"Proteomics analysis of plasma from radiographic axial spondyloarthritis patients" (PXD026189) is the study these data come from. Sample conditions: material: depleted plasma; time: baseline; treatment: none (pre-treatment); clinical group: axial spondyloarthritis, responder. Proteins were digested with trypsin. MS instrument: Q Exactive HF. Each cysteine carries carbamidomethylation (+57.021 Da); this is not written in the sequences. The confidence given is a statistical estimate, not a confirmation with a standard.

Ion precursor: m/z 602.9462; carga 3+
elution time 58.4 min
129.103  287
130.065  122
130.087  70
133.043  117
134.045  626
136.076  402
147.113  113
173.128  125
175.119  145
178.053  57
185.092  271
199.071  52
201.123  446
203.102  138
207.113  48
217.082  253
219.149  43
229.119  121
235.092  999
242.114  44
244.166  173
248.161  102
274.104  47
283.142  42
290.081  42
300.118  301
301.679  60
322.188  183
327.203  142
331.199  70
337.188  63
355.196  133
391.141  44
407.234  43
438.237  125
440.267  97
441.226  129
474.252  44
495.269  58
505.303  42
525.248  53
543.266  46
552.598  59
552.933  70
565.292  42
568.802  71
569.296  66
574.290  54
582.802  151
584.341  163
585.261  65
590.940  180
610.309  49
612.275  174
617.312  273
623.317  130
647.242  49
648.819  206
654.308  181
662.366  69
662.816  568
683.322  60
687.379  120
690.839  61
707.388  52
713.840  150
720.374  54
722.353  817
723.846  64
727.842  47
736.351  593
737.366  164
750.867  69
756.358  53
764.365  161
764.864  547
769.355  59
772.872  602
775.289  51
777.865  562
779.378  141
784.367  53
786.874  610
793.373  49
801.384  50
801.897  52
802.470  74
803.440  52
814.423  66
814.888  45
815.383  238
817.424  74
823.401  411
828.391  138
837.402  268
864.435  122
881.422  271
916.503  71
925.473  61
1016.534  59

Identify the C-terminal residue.
D (aspartate).

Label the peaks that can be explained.
134.05  y1+
235.09  y2+
612.28  b5+
582.80  b9++
662.82  b10++
736.35  b11++
786.87  b12++
837.40  b13++
217.08  y2-H2O+
864.44  b7-NH3+
574.29  b9-NH3++
654.31  b10-NH3++
727.84  b11-NH3++
777.87  b12-H2O++
828.39  b13-H2O++
133.04  C(cam) immonium

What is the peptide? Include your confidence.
{"NPDRELRPWCFTTD": "very strong, 99%"}